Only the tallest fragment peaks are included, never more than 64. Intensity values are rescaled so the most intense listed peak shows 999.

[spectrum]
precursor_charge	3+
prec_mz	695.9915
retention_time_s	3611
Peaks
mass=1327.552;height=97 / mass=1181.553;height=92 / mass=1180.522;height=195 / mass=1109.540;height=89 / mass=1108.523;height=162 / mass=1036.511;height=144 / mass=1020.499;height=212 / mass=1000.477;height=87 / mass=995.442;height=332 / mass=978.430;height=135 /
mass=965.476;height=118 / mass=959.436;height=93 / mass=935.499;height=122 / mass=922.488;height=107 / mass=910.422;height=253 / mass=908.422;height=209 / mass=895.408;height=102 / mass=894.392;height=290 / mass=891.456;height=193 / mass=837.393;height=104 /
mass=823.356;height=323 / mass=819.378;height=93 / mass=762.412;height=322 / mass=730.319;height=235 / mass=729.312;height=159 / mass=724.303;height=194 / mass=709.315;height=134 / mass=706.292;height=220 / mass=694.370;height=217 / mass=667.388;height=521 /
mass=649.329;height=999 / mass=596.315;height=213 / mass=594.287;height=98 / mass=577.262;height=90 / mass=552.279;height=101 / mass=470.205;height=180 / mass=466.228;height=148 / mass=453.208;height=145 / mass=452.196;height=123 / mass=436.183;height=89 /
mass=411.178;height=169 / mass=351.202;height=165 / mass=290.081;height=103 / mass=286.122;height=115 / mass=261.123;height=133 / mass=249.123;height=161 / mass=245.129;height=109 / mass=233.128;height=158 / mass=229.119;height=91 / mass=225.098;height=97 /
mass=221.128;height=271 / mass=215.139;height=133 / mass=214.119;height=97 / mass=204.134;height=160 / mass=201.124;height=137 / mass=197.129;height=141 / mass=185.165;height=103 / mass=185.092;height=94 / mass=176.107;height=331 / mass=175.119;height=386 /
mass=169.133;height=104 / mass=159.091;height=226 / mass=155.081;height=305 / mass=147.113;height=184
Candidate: FTPGMPSPYLTANDQDFGK
How sure: 99%
Modified residues: none
Molecular formula: C94H136N22O30S
Mass error: +0.6 ppm
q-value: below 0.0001
Precursor neutral mass: 2084.953 Da
Residues the ladder does not order: F1-T2, P3-Y9
Labelled peaks: [(147.11, "y1"), (176.11, "y3^2"), (204.13, "y2"), (221.13, "a2"), (249.12, "b2"), (286.12, "PGM internal"), (351.20, "y3"), (466.23, "y4"), (470.21, "PGMPS internal"), (577.26, "y5-NH3"), (594.29, "y5"), (709.32, "y6"), (823.36, "y7"), (894.39, "y8"), (910.42, "y17-H2O^2"), (978.43, "b9"), (995.44, "y9"), (1108.52, "y10")]
Another precursor seems to contribute: HSWPESLAC[Carbamidomethyl]EELPVYDR [z=3] - y1 175.12, b2 225.10, b3 411.18, y3 453.21, y4 552.28, y5 649.33, b6 724.30, y6 762.41, b7 837.39, y7 891.46, b8 908.42, y8 1020.50, y9 1180.52

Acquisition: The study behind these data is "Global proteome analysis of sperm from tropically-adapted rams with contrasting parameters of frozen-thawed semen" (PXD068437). The sample analysed here came from Ovis aries. Experimental condition: strain: hair sheep. Digestion of the proteins employed trypsin. The spectra were recorded on Q Exactive Plus.